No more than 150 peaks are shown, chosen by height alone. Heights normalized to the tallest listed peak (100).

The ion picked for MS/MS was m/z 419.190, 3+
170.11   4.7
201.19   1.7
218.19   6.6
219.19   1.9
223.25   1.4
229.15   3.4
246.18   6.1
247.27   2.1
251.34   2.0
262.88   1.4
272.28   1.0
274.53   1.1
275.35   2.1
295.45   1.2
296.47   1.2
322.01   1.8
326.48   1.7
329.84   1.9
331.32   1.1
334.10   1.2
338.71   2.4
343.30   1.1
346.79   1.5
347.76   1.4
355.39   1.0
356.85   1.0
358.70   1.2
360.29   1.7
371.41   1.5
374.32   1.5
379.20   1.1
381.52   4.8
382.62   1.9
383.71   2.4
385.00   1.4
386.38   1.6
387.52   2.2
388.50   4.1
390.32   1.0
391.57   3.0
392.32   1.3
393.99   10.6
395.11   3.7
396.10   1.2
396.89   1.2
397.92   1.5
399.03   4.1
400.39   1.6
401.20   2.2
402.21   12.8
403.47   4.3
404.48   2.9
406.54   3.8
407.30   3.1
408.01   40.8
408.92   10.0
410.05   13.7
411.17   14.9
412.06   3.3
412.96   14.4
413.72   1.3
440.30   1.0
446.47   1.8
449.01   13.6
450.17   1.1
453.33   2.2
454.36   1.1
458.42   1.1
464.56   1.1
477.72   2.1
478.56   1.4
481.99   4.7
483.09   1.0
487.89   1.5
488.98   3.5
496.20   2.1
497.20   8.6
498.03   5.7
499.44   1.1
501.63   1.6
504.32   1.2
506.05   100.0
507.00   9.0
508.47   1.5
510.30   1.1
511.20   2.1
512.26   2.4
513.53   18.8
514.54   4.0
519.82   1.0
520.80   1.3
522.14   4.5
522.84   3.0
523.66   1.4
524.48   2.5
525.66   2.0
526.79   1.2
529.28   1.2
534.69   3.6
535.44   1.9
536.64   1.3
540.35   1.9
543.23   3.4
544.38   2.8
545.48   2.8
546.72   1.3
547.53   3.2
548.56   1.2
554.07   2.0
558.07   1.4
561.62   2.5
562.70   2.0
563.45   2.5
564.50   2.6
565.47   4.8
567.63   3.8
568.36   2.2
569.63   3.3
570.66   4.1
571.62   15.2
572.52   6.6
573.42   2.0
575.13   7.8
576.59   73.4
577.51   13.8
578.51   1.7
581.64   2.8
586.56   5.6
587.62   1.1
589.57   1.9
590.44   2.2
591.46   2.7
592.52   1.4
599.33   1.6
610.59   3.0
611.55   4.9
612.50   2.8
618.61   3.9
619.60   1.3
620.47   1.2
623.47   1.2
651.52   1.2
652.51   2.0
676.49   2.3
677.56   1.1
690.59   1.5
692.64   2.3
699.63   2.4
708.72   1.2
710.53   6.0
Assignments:
  506.05 y9 2+
  571.62 y10 2+
  411.17 y7-H2O 2+
  449.01 y8 2+
  497.20 y9-NH3 2+ or y9-H2O 2+
  246.18 b2
ID: NMNGYGSHTFK
Posterior probability: 80%
Measured neutral mass: 1254.548 Da

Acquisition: Organism: Selaginella moellendorffii. Recorded for this sample: run type: fraction series; material: green tissue; extract: native protein extract, size exclusion chromatography; fraction: SEC fraction 20. The digestion used trypsin. Tandem mass spectra were obtained on Orbitrap Fusion Lumos. Low-resolution MS/MS; allow 0.5 m/z on fragment masses.